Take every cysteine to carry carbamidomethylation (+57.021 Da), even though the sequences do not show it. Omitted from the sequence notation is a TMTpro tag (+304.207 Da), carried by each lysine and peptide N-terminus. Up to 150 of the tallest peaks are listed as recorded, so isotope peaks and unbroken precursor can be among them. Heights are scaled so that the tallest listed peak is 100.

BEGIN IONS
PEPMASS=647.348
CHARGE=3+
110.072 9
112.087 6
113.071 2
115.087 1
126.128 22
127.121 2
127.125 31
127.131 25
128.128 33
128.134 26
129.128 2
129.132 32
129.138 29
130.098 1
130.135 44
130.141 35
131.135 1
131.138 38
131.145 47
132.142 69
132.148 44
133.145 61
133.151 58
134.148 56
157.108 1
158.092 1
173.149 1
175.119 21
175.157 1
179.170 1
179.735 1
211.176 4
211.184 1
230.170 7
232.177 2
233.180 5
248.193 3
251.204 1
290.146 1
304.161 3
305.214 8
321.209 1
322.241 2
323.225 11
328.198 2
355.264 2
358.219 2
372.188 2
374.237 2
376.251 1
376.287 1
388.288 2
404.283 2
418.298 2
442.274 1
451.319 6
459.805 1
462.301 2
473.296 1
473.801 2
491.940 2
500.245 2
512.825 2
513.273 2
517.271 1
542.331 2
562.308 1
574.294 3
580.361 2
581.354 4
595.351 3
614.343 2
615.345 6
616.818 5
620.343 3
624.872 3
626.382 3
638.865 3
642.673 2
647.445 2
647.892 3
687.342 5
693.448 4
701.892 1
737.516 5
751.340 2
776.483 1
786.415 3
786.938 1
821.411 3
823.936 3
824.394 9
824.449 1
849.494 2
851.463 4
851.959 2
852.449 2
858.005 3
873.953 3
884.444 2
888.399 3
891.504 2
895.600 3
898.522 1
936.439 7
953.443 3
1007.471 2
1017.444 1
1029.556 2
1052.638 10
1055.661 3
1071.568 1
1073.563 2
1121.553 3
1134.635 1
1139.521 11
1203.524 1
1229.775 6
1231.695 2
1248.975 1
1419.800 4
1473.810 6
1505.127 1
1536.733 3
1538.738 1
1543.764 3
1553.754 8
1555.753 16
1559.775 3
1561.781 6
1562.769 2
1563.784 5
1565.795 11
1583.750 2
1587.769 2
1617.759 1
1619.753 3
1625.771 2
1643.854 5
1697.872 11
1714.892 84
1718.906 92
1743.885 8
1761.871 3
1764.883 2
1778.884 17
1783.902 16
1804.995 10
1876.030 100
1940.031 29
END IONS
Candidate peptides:
1. KWEHSM(ox)NVER [90%]
Mods: oxidation on M6; Bond coverage: 8 of 9; Protein: Mitochondrial coenzyme A transporter SLC25A42 (SLC25A42, A0A9F5IGT3); Stretches of unproven order: N7-V8
Assigned peaks: 110.072 = imm H; 112.087 = imm R-NH3; 126.128 = tag reporter; 127.121 = tag reporter; 127.125 = tag reporter; 127.131 = tag reporter; 128.128 = tag reporter; 128.134 = tag reporter; 129.128 = tag reporter; 129.132 = tag reporter; 129.138 = tag reporter; 130.135 = tag reporter; 130.141 = tag reporter; 131.135 = tag reporter; 131.138 = tag reporter; 131.145 = tag reporter; 132.142 = tag reporter; 132.148 = tag reporter; 133.145 = tag reporter; 133.151 = tag reporter; 134.148 = tag reporter; 157.108 = y1-H2O; 158.092 = y1-NH3; 175.119 = y1; 304.161 = y2; 305.214 = whole tag; 462.301 = b2++; 500.245 = y4-NH3; 517.271 = y4; 595.351 = b4++; 638.865 = b5++; 687.342 = y6-CH4SO; 737.516 = b1; 751.340 = y6; 888.399 = y7; 895.600 = a2; 953.443 = y8-CH4SO; 1017.444 = y8; 1052.638 = b3; 1139.521 = y9-CH4SO; 1203.524 = y9; 1473.810 = b7-CH4SO; 1940.031 = precursor

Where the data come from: The biological material was derived from Python bivittatus. Conditions of this sample: material: heart ventricle tissue; mixed: pooled feeding timepoints (TMT multiplex). Digestion was done with trypsin. The data come from Q Exactive HF-X. The software merged each recognised isotope cluster into one peak at charge 1.